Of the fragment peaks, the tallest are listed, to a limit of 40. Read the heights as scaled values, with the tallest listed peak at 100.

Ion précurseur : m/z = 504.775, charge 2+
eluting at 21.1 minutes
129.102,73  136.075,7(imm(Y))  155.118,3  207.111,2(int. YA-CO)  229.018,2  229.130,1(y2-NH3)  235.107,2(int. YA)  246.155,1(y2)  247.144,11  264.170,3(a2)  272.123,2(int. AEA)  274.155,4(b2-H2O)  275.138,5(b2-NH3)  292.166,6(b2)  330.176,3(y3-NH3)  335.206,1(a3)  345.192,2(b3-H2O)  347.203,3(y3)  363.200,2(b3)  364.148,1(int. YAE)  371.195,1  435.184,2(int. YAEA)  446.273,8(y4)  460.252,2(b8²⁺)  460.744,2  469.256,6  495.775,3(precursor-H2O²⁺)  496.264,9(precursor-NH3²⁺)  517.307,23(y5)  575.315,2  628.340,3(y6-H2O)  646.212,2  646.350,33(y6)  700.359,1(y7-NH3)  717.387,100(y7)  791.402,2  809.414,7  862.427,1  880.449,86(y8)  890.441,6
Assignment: KYAEAVTRA - almost certain
Mods: none
Molecular formula: C44H73N13O14
Monoisotopic mass: 1007.5400 Da
Explained intensity: 73%
Bonds covered: 8 of 8
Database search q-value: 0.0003
Organism: Homo sapiens
Measured neutral mass: 1007.535 Da
Residues whose order the peaks leave open: none

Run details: The biological source of the sample is Homo sapiens. Conditions of this sample: material: frontal cortex; clinical group: Alzheimer's disease. Digestion protease: Lys-N. MS2 spectra: HCD, acquired on Orbitrap Eclipse.